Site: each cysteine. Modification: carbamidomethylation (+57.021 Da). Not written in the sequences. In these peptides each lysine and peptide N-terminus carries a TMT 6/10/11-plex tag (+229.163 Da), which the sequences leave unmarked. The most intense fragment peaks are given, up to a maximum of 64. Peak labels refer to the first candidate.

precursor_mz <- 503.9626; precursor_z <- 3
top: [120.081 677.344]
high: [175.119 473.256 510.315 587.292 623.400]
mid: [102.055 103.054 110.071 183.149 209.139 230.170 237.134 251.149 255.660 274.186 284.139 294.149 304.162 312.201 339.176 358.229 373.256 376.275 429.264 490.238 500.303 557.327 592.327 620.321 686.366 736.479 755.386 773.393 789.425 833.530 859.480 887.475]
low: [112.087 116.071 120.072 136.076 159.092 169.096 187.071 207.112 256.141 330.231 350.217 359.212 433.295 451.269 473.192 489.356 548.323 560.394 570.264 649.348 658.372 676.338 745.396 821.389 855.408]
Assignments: 175.119 = y1 +R, 274.186 = y2 +V, 373.256 = y3 +V, 510.315 = y4 +H, 255.660 = y4(2+), 623.400 = y5 +L, 312.201 = y5(2+), 736.479 = y6 +I, 833.530 = y7 +P, 359.212 = b1 +E, 473.256 = b2 +N, 620.321 = b3 +F, 677.344 = b4 +G, 887.475 = b6 +PI, 592.327 = a3, 649.348 = a4, 859.480 = a6, 209.139 = internal HV-28, 237.134 = internal HV, 251.149 = internal LH, 350.217 = internal LHV, 102.055 = imm(E), 110.071 = imm(H), 112.087 = imm(R-17), 120.081 = imm(F), 230.170 = intact tag
Candidate sequences:
#1 ENFGPILHVVR (prob. 99%)
Modifications: only the fixed ones; Calculated monoisotopic mass: 1508.8666 Da; Precursor mass error: -0.4 ppm; Backbone bonds with an ion: 10 of 10; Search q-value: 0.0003; Protein: Bifunctional protein PutA (putA, A0A5P6N9C7); Species: Qipengyuania flava; Observed mass: 1508.866 Da
Apparently also in the isolation window: QAAGESFPWER, 3+, precursor 502.92. Ions: 304.162 = y2, 429.264 = b2, 490.238 = y3, 500.303 = b3, 587.292 = y4, 686.366 = b5, 773.393 = b6, 821.389 = y6

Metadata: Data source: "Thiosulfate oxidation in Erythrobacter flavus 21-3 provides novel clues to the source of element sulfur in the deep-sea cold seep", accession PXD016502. The material is from Qipengyuania flava. Conditions of this sample: strain: 21-3; genome: CP032228; material: cells; genotype: wild type; medium: 2216E marine broth in artificial seawater. Protease for the digest: trypsin. The mass spectrometer used was Q Exactive Plus, with HCD as the fragmentation method.